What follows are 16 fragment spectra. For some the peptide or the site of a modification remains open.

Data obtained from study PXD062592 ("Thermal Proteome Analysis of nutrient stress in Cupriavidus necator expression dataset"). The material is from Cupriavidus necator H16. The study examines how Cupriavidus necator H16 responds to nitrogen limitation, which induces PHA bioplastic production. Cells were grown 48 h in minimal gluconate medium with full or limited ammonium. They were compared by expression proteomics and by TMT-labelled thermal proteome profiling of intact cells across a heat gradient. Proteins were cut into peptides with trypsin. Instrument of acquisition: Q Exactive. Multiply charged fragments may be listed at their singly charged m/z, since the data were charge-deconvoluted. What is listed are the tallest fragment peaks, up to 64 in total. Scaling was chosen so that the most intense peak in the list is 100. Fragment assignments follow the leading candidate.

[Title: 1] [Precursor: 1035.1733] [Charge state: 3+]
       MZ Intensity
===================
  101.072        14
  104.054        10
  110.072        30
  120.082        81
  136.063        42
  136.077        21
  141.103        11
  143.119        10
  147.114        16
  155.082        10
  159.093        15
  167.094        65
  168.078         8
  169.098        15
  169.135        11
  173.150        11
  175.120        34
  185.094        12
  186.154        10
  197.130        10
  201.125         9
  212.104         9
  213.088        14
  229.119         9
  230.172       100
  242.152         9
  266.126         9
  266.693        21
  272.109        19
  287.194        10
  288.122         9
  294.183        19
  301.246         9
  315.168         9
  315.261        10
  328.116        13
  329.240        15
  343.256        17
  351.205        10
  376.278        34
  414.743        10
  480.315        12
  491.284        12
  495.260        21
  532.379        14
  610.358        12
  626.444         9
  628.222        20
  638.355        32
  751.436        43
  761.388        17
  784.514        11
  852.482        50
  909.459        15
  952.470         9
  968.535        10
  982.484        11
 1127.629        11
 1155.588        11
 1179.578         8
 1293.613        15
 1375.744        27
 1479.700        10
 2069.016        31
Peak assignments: y1 +R (175.120); b1 +[TMT6plex]-L (343.256); b8 (1293.613); a1 (315.261); imm. Q (101.072); imm. M (104.054); imm. H (110.072); imm. F (120.082); imm. Y (136.077); imm. W (159.093); whole tag (230.172)
First choice: [TMT6plex]-LFMC[Carbamidomethyl]HDYPPEGRGPAWETTVRAQR
Est. probability: 0.20
Competing matches: [TMT6plex]-VTESDFFVIEADEYDTAFFDK[TMT6plex]R picked at isotope +1, probability 0.15

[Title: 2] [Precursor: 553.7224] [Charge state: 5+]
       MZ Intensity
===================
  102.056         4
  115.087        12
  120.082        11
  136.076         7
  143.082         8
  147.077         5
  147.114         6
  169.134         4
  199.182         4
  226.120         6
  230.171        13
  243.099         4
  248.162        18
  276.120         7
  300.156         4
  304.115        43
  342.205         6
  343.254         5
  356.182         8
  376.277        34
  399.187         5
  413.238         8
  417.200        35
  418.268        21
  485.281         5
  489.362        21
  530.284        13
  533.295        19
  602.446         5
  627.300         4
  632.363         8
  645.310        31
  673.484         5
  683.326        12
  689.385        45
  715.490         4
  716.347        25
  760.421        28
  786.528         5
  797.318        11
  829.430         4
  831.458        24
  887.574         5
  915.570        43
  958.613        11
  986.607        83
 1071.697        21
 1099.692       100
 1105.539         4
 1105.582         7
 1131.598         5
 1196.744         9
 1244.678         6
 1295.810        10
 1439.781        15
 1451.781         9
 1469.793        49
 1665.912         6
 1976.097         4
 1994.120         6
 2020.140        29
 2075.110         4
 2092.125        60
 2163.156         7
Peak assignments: y1 +K[TMT6plex] (376.277); y2 +L (489.362); y3 +L (602.446); y4 +A (673.484); y8 (1131.598); y9 +L (1244.678); y11 +PQ (1469.793); y13 +PV (1665.912); b2 +[TMT6plex]-QK[TMT6plex] (715.490); b3 +A (786.528); b4 +E (915.570); b5 +A (986.607); b6 +L (1099.692); b7 +P (1196.744); b8 +V (1295.810); b15 (2092.125); b16 +A (2163.156); y11-H2O (1451.781); b15-NH3 (2075.110); a4 (887.574); a5 (958.613); a6 (1071.697); int PQ (226.120); imm. E (102.056); imm. F (120.082); whole tag (230.171)
First choice: [TMT6plex]-QK[TMT6plex]AEALPVPQLSAFDALLK[TMT6plex] and a calcium ion in place of two protons (+37.947 Da), position not fixed by the fragments
Est. probability: 0.90

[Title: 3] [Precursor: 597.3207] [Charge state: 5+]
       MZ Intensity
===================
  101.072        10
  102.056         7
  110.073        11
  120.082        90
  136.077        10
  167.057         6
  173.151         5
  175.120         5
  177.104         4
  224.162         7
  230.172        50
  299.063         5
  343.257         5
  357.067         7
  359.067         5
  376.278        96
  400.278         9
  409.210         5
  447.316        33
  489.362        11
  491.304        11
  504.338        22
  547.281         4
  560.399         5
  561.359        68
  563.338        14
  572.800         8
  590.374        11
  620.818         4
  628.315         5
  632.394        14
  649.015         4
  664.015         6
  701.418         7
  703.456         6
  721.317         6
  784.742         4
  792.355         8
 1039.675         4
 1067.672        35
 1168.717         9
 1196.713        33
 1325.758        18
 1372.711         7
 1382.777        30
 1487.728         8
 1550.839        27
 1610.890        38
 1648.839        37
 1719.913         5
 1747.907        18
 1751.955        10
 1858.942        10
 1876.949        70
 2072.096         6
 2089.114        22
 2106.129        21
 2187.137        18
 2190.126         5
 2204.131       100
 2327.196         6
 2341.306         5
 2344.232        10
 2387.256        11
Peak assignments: y1 +K[TMT6plex] (376.278); y2 +A (447.316); y2²⁺ (224.162); y3 +G (504.338); y4 +G (561.359); y5 +A (632.394); y12 (1487.728); b1 +[TMT6plex]-L (343.257); b2 +G (400.278); b3 +Y (563.338); b5 +FK[TMT6plex] (1067.672); b6 +E (1196.713); b7 +E (1325.758); b8 +G (1382.777); b10 +LD[Cation:Ca] (1648.839); b11 +V (1747.907); b12 +E (1876.949); b14 +IV (2089.114); b15 +D (2204.131); b12-H2O (1858.942); b14-NH3 (2072.096); a5 (1039.675); a6 (1168.717); a11 (1719.913); imm. E (102.056); imm. F (120.082); imm. Y (136.077); whole tag (230.172)
First choice: [TMT6plex]-LGYFK[TMT6plex]EEGLDVEIVDFAGGAK[TMT6plex], carrying a calcium ion in place of two protons (+37.947 Da) at an undetermined site
Est. probability: 0.90

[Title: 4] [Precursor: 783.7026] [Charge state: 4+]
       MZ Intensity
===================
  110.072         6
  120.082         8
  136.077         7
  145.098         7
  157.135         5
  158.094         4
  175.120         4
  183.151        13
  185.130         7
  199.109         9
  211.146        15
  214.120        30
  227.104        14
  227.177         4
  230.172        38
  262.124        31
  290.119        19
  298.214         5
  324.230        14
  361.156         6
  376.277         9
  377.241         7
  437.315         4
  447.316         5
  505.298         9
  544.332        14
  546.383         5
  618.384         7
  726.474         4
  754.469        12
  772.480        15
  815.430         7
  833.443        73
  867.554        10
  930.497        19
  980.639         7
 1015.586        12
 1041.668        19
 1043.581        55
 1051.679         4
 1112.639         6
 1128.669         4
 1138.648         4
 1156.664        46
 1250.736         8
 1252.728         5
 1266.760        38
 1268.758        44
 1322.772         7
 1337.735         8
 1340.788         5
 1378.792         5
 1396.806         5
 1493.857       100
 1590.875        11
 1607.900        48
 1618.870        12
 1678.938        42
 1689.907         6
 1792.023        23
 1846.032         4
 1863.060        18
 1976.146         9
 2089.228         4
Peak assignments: none
First choice: unidentified

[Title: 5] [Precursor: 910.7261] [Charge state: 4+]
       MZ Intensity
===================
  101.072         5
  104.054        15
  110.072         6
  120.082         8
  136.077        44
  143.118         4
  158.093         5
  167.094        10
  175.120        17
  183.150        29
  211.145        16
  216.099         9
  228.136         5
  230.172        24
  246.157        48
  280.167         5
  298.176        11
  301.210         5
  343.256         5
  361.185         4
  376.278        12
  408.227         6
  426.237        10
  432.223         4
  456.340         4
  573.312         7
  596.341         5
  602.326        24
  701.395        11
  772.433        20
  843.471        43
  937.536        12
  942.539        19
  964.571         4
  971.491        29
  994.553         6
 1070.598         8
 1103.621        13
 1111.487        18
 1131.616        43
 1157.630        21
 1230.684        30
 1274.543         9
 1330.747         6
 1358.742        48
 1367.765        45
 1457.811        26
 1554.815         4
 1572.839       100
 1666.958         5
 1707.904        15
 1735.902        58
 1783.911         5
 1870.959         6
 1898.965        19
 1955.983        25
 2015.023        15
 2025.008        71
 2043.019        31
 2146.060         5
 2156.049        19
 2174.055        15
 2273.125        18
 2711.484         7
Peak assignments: y1 +R (175.120); y2 +A (246.157); y3 +D (361.185); y4 +A (432.223); y6 +GL (602.326); y7 +V (701.395); y8 +A (772.433); y9 +A (843.471); y10 +V (942.539); y11 +Q (1070.598); y12 +S (1157.630); y14 +PI (1367.765); b1 +[TMT6plex]-A (301.210); b4 +HTG (596.341); b7 +LLD (937.536); b8 +H[Carbamidomethyl] (1131.616); b9 +V (1230.684); b10 +Q (1358.742); b11 +V (1457.811); b12 +D (1572.839); b13 +Y (1735.902); b14 +Y (1898.965); b15 +G (1955.983); b16 +S (2043.019); b17 +M (2174.055); b18 +V (2273.125); y1-NH3 (158.093); b12-H2O (1554.815); b16-H2O (2025.008); b17-H2O (2156.049); a8 (1103.621); a10 (1330.747); a13 (1707.904); a14 (1870.959); a16 (2015.023); a17 (2146.060); int PI-CO (183.150); int PI (211.145); int SQ (216.099); int VQ (228.136); int PIS-H2O (280.167); int PIS (298.176); int PISQ (426.237); imm. Q (101.072); imm. M (104.054); imm. H (110.072); imm. Y (136.077); whole tag (230.172)
First choice: [TMT6plex]-AHTGLLDH[Carbamidomethyl]VQVDYYGSMVPISQVAAVGLADAR
Est. probability: 0.40
Competing matches: [TMT6plex]-AH[Carbamidomethyl]TGLLDHVQVDYYGSMVPISQVAAVGLADAR, probability 0.30

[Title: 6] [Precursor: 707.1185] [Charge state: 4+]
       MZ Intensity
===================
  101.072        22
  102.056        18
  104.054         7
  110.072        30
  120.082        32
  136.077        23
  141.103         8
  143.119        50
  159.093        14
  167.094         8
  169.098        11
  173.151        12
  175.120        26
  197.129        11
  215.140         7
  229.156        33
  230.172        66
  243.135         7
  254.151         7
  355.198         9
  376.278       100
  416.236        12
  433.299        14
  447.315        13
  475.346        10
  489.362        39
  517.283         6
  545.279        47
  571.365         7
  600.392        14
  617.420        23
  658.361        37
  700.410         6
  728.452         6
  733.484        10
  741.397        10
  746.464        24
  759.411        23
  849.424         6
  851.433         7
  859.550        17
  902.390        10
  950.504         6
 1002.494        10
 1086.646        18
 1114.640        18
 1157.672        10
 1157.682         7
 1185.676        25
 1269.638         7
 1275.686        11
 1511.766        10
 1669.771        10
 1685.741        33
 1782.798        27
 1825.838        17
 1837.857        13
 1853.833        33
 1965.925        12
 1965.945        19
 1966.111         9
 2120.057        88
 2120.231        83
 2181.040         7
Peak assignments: y1 +K[TMT6plex] (376.278); y2 +L (489.362); y3 +Q (617.420); y4 +E (746.464); y5 +L (859.550); b2 +[TMT6plex]-GE (416.236); b3 +E (545.279); b4 +I (658.361); b5 +T (759.411); b7 +QD (1002.494); b13 (1685.741); b14 +P (1782.798); b15 +A (1853.833); y3-NH3 (600.392); y4-H2O (728.452); b5-H2O (741.397); a3 (517.283); a15 (1825.838); imm. Q (101.072); imm. E (102.056); whole tag (230.172)
First choice: [TMT6plex]-GEEITQDTSTLENPAILEQLK[TMT6plex] + a calcium ion in place of two protons (+37.947 Da) (site open)
Est. probability: 0.90

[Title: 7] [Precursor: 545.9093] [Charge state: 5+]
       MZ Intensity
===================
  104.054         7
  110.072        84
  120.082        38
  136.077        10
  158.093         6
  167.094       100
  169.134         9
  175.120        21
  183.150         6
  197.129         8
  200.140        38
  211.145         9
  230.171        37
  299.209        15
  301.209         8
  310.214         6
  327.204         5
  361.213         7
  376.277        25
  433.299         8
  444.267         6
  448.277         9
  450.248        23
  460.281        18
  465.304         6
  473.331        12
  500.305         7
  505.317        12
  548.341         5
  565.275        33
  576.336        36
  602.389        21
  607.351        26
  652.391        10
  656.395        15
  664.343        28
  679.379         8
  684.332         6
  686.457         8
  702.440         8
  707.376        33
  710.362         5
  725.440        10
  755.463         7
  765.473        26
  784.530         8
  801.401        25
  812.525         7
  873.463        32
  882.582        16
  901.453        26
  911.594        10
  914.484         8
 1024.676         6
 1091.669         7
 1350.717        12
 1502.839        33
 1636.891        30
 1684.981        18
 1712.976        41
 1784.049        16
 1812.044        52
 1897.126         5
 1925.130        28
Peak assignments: y1 +R (175.120); y3 +FQ (450.248); y4 +D (565.275); y5 +V (664.343); y6 +H (801.401); y7 +L (914.484); b1 +[TMT6plex]-A (301.209); b2 +F (448.277); b3 +Q (576.336); b4 +M (707.376); b5 +H[Carbamidomethyl] (901.453); b8 +PFK[TMT6plex] (1502.839); b10 +PL (1712.976); b11 +V (1812.044); b12 +L (1925.130); y1-NH3 (158.093); a3 (548.341); a4 (679.379); a5 (873.463); a10 (1684.981); a11 (1784.049); a12 (1897.126); int PL-CO (183.150); int PL (211.145); int PLV (310.214); int PFK[TMT6plex] (602.389); int PFK[TMT6plex]PL (812.525); int PFK[TMT6plex]PLV (911.594); imm. M (104.054); imm. H (110.072); imm. F (120.082); whole tag (230.171)
First choice: [TMT6plex]-AFQMH[Carbamidomethyl]PFK[TMT6plex]PLVLHVDFQR
Est. probability: 0.75

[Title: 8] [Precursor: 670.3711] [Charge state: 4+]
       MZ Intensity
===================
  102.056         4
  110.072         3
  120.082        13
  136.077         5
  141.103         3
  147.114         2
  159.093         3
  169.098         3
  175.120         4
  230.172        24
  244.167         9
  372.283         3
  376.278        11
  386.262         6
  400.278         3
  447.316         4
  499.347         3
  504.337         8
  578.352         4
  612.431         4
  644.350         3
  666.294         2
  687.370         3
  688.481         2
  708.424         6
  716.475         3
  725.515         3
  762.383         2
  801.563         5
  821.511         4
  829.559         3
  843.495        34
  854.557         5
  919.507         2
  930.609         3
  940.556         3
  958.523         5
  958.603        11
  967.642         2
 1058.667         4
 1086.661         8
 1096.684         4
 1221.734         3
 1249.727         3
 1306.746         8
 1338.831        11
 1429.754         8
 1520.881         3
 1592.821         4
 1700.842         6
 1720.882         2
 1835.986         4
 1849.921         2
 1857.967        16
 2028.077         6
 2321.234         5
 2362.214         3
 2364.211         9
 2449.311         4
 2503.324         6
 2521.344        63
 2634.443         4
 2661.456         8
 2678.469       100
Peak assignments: y1 +K[TMT6plex] (376.278); y2 +A (447.316); y3 +G (504.337); y5 +GF (708.424); y6 +L (821.511); y7 +D[Cation:Na] (958.523); y12 (1429.754); y13 +Y (1592.821); y14 +Q (1720.882); y15 +E (1849.921); b2 +[TMT6plex]-EK[TMT6plex] (716.475); b3 +I (829.559); b4 +E (958.603); b5 +Q (1086.661); b6 +Y (1249.727); b7 +G (1306.746); b9 +LT (1520.881); b12 +AED[Cation:Na] (1857.967); b14 +LG (2028.077); a2 (688.481); a3 (801.563); a4 (930.609); a5 (1058.667); a6 (1221.734); p (2678.469); imm. E (102.056); imm. F (120.082); imm. Y (136.077); whole tag (230.172)
First choice: [TMT6plex]-EK[TMT6plex]IEQYGLTAEDLGFGAK[TMT6plex] and a sodium ion in place of a proton (+21.982 Da), position not fixed by the fragments
Est. probability: 0.90

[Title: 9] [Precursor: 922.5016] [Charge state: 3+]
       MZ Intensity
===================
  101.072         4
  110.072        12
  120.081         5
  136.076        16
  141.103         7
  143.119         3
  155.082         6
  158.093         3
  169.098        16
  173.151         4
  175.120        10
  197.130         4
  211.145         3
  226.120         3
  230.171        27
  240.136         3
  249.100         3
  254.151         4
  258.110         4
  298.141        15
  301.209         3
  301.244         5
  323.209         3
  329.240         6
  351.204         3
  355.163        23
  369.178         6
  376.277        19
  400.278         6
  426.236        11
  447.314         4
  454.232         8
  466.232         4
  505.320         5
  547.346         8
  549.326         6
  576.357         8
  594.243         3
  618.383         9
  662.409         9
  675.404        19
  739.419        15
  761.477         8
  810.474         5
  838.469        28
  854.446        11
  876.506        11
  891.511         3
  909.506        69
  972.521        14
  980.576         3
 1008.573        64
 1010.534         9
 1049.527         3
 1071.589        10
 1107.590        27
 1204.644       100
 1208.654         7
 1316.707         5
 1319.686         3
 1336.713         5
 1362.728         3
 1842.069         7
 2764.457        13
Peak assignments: y1 +K[TMT6plex] (376.277); y2 +E (505.320); y3 +A (576.357); y4 +Y (739.419); y5 +D (854.446); y7 +GV (1010.534); y8 +P (1107.590); y9 +P (1204.644); b1 +[TMT6plex]-V (329.240); b2 +A (400.278); b3 +F (547.346); b4 +A (618.383); b5 +G (675.404); b6 +Y (838.469); b7 +A (909.506); b8 +V (1008.573); b12 (1362.728); a1 (301.244); a6 (810.474); a8 (980.576); int PA-CO (141.103); int PG (155.082); int PA (169.098); int VP (197.130); int PGV (254.151); int AEG (258.110); int PAE (298.141); int VPPG (351.204); int PAEG (355.163); int PGVD (369.178); int PAEGV (454.232); int PPGVD (466.232); imm. F (120.081); imm. Y (136.076); whole tag (230.171)
First choice: [TMT6plex]-VAFAGYAVPAEGVVPPGVDYAEK[TMT6plex] picked at isotope +1
Est. probability: 0.99
Share of listed intensity explained: 76%; Bond coverage: 17 of 22

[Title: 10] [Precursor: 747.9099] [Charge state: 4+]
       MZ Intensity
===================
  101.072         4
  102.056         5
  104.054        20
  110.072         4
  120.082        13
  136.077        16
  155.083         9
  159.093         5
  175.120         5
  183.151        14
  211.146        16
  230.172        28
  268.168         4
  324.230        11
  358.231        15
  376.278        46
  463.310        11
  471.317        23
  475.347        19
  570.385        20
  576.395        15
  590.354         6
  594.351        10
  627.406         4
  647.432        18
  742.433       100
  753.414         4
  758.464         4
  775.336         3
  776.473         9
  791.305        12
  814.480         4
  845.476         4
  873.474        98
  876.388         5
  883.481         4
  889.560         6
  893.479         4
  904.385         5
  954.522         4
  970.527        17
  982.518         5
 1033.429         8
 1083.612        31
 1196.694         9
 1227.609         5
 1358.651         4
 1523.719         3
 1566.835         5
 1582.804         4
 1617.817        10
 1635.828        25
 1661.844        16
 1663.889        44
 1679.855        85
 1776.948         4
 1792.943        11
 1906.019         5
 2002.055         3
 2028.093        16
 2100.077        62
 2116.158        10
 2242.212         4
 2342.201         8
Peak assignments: y1 +K[TMT6plex] (376.278); y2 +V (475.347); y3 +T (576.395); y4 +A (647.432); y5 +E (776.473); y6 +I (889.560); y14 (1582.804); y15 +P (1679.855); y16 +I (1792.943); y17 +L (1906.019); y19 +PL (2116.158); b1 +[TMT6plex]-Q (358.231); b2 +I (471.317); b3 +V (570.385); b4 +G (627.406); b5 +D (742.433); b6 +M (873.474); b7 +P (970.527); b8 +L (1083.612); b9 +L (1196.694); b19 (2100.077); b21 +IE (2342.201); y5-H2O (758.464); y15-H2O (1661.844); a6 (845.476); int PG (155.083); int PL-CO (183.151); int PL (211.146); int IPG (268.168); int PLL (324.230); imm. Q (101.072); imm. E (102.056); imm. M (104.054); whole tag (230.172)
First choice: [TMT6plex]-QIVGDMPLLIPGIGAQGGDIEATVK[TMT6plex] plus a calcium ion in place of two protons (+37.947 Da), site not determined
Est. probability: 0.90

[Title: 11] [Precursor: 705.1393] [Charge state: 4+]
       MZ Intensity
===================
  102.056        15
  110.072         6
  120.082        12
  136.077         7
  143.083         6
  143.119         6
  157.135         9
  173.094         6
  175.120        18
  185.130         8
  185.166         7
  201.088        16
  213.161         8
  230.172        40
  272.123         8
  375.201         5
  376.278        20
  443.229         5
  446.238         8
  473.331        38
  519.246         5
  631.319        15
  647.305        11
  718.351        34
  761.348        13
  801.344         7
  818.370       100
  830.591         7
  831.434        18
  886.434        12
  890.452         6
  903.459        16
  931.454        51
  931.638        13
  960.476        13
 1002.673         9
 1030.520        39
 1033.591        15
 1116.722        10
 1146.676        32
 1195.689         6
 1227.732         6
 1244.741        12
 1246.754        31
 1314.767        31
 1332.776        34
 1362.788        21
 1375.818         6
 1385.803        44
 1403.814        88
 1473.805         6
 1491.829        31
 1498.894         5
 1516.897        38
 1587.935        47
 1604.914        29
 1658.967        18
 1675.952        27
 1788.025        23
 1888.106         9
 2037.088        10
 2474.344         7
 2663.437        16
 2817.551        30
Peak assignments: none
First choice: no confident match

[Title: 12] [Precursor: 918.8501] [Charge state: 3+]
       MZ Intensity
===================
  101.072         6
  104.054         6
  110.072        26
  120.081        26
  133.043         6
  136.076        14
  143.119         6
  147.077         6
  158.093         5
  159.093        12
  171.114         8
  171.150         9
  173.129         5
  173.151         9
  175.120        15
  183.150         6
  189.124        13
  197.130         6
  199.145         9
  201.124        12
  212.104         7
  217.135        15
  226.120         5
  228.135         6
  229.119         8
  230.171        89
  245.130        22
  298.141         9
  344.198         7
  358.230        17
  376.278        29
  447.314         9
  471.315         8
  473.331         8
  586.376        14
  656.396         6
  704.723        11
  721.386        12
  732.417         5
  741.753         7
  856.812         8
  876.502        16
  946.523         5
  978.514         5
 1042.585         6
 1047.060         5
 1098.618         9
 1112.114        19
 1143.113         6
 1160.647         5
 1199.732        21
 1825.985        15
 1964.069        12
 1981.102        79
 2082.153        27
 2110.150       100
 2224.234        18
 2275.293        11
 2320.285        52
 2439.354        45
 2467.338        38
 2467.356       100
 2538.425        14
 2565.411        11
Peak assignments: y2 +VA (189.124); b1 +[TMT6plex]-Q (358.230); b2 +L (471.315); b4 +AN (656.396); b6 +WK[TMT6plex] (1199.732); b13 (1981.102); b14 +E (2110.150); b15²⁺ +I (1112.114); b16 +P (2320.285); b16²⁺ (1160.647); b17 +F (2467.356); y2-H2O (171.114); b13-NH3 (1964.069); b14-NH3²⁺ (1047.060); a14 (2082.153); a17 (2439.354); int VV-CO (171.150); int VV (199.145); int PN (212.104); int PF-CO (217.135); int PF (245.130); int PFV (344.198); imm. Q (101.072); imm. F (120.081); imm. W (159.093); whole tag (230.171)
First choice: [TMT6plex]-QLANWK[TMT6plex]PNAERVDEIPFVVA
Est. probability: 0.99
Share of listed intensity explained: 64%; Bond coverage: 10 of 19; Specificity: one end was not made by the enzyme

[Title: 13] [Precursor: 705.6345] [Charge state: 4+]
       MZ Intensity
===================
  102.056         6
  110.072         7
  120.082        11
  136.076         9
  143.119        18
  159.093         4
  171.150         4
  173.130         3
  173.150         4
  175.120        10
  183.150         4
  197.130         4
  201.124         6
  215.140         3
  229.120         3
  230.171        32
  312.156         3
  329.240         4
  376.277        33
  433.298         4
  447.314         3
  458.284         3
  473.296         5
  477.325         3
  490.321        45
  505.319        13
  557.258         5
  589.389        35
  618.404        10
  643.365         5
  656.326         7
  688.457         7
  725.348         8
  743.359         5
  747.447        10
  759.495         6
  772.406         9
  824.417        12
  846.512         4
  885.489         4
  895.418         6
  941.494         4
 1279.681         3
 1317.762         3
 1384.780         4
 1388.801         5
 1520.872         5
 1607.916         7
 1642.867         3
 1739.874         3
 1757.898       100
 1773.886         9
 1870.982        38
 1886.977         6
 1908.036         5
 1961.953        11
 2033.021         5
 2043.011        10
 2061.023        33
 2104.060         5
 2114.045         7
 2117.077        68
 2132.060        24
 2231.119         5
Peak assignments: none
First choice: no peptide assigned

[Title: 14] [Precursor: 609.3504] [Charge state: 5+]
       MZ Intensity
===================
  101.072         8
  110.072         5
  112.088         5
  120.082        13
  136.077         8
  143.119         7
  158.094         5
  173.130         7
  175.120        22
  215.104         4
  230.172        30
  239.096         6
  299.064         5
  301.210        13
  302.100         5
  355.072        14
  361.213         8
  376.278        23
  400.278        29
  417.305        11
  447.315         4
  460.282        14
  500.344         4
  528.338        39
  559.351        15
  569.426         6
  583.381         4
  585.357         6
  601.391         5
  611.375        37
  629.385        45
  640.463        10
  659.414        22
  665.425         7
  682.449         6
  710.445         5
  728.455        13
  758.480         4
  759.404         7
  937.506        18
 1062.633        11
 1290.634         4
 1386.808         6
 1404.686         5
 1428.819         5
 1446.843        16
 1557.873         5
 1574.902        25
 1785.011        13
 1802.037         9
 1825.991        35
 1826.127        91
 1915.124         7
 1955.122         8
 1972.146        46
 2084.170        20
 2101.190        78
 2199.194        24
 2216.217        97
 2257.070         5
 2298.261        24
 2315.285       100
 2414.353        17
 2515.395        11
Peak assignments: y1 +R (175.120); y7 (937.506); y13 (1574.902); y15 +AR (1802.037); y16 +L (1915.124); y17 +G (1972.146); y18 +E (2101.190); y19 +D (2216.217); y20 +V (2315.285); y21 +V (2414.353); y22 +T (2515.395); b1 +[TMT6plex]-A (301.210); b2 +V (400.278); b3 +Q (528.338); b4 +T (629.385); b5 +V (728.455); y1-NH3 (158.094); y13-NH3 (1557.873); y15-NH3 (1785.011); y17-NH3 (1955.122); y18-NH3 (2084.170); y19-NH3 (2199.194); y20-NH3 (2298.261); b4-H2O (611.375); b5-H2O (710.445); a3 (500.344); a4 (601.391); int VD (215.104); int DEG (302.100); imm. Q (101.072); imm. H (110.072); imm. R-NH3 (112.088); whole tag (230.172)
First choice: [TMT6plex]-AVQTVVDEGLARPTLIGRPH[Carbamidomethyl]VIQMR
Est. probability: 0.65

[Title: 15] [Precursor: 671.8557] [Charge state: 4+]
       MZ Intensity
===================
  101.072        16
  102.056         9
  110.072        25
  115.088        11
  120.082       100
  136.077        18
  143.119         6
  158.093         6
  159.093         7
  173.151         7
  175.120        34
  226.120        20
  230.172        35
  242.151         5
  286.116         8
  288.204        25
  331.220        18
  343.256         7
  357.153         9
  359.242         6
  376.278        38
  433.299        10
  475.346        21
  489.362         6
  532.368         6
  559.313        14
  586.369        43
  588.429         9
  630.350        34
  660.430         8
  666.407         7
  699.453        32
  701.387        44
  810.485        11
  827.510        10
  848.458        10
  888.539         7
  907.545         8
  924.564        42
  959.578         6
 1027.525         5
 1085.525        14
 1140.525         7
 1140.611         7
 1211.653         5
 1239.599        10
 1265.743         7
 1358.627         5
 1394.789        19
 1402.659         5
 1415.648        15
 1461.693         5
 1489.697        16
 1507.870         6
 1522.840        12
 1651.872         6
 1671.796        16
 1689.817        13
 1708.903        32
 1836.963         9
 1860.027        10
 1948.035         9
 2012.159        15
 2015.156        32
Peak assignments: y1 +R (175.120); y2 +I (288.204); y3 +A (359.242); y6 +GAV (586.369); y7 +L (699.453); y8 +Q (827.510); y9 +P (924.564); y16 (1651.872); y17 +G (1708.903); y18 +Q (1836.963); b1 +[TMT6plex]-T (331.220); b3 +PM (559.313); b4 +A (630.350); b5 +A (701.387); b6 +F (848.458); b11 (1402.659); b12 +S (1489.697); b14 +VT (1689.817); y1-NH3 (158.093); y8-NH3 (810.485); y9-NH3 (907.545); b14-H2O (1671.796); int PQ (226.120); int QL (242.151); imm. Q (101.072); imm. F (120.082); whole tag (230.172)
First choice: [TMT6plex]-TPMAAFQGEFASVTAPQLGAVAIR + a sodium ion in place of a proton (+21.982 Da) (site open)
Est. probability: 0.90

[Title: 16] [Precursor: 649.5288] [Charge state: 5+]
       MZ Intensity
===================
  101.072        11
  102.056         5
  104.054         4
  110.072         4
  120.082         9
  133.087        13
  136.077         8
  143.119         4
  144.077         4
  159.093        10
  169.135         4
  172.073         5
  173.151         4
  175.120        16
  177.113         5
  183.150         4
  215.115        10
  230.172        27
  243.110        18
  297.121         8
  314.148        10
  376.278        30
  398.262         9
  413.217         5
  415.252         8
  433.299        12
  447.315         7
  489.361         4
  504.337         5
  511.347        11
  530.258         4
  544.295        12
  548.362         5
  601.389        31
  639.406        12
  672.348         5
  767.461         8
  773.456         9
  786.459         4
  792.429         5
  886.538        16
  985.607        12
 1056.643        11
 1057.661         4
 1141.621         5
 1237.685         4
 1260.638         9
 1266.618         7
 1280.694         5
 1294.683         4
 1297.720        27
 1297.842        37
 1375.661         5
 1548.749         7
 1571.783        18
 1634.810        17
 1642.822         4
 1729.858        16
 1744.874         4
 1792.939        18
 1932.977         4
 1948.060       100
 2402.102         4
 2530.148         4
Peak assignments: y1 +K[TMT6plex] (376.278); y2 +Q (504.337); y3 +P (601.389); b2 +[TMT6plex]-NA (415.252); b3 +E (544.295); b4 +Q (672.348); b10 (1634.810); b16 (2402.102); b17 +Q (2530.148); imm. Q (101.072); imm. E (102.056); imm. Y (136.077); imm. W (159.093); whole tag (230.172)
First choice: [TMT6plex]-NAEQPDDK[TMT6plex]YDWIVTDDQLPQK[TMT6plex] + a potassium ion in place of a proton (+37.956 Da) (site open)
Est. probability: 0.40